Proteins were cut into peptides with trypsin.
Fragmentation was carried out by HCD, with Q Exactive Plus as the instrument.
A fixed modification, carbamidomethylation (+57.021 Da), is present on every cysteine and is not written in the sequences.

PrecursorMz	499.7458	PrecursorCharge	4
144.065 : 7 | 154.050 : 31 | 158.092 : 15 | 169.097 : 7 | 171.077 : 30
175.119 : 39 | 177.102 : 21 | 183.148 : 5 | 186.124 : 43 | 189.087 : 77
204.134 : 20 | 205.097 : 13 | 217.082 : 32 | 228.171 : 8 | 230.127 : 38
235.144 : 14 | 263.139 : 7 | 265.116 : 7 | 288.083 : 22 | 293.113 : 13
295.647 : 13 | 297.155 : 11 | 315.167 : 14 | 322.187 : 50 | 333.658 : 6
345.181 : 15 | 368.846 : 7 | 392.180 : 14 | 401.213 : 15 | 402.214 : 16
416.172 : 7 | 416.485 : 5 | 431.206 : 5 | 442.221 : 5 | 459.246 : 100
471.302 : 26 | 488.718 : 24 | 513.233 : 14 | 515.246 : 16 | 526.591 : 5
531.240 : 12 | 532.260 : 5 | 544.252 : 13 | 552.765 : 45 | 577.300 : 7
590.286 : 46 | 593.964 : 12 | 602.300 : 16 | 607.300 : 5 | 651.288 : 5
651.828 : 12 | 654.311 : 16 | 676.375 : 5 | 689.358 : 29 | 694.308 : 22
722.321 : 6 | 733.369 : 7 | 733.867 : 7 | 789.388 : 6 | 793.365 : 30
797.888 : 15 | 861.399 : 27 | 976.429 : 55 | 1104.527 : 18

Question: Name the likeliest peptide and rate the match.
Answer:
  SEGKEYVVKDGDVMHFR, near certain, 99%

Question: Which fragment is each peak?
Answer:
  175.119 y1
  322.187 y2
  459.246 y3
  230.127 y3(2+)
  590.286 y4
  295.647 y4(2+)
  689.358 y5
  345.181 y5(2+)
  861.399 y7
  431.206 y7(2+)
  976.429 y8
  488.718 y8(2+)
  1104.527 y9
  552.765 y9(2+)
  368.846 y9(3+)
  602.300 y10(2+)
  651.828 y11(2+)
  733.369 y12(2+)
  797.888 y13(2+)
  532.260 y13(3+)
  593.964 y15(3+)
  217.082 b2
  531.240 b5
  694.308 b6
  793.365 b7
  654.311 b12(2+)
  158.092 y1-17
  442.221 y3-17
  544.252 y9-17(2+)
  513.233 b5-18
  189.087 a2
  186.124 internal GK
  228.171 internal VK
  235.144 internal YV-28
  263.139 internal YV
  265.116 internal EY-28
  288.083 internal DGD
  293.113 internal EY
  297.155 internal EGK-18
  315.167 internal EGK
  392.180 internal EYV
  416.172 internal MHF
  515.246 internal VMHF
  733.867 y12(2+) 13C